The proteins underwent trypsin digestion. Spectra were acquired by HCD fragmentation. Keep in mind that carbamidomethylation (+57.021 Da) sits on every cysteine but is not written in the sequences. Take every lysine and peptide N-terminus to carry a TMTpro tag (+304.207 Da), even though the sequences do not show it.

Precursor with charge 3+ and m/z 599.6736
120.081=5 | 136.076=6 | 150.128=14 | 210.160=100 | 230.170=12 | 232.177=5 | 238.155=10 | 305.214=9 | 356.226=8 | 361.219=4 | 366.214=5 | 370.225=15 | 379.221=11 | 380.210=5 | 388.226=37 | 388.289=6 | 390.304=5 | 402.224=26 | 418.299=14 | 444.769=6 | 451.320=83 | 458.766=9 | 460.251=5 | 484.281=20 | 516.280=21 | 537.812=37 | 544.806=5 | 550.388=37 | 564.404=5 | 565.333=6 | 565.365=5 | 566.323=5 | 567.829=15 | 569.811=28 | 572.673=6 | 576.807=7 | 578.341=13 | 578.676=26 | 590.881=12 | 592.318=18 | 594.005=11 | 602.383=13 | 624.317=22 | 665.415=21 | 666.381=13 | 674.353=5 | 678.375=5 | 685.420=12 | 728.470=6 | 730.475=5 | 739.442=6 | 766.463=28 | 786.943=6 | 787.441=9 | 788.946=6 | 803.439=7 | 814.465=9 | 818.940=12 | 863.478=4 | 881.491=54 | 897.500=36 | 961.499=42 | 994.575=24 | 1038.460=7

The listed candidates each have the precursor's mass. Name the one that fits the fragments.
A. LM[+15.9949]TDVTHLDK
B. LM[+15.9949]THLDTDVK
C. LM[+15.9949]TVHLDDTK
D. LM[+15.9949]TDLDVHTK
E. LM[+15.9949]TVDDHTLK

B
The matched b and y ions number 5 for A, 15 for B, 5 for C, 5 for D and 6 for E.

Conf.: very high
Annotated peaks:
mz,ion
305.214,cleaved tag
390.304,a1
402.224,b4^2+
418.299,b1
451.320,y1
458.766,b5^2+
516.280,b6^2+
550.388,y2
565.333,b2
566.323,y7^2+
578.341,precursor-64^3+
578.676,precursor-64^3+ isotope
602.383,b3-64
624.317,b8^2+
665.415,y3
666.381,b3
739.442,b4-64
766.463,y4
803.439,b4
863.478,y5-18
881.491,y5
994.575,y6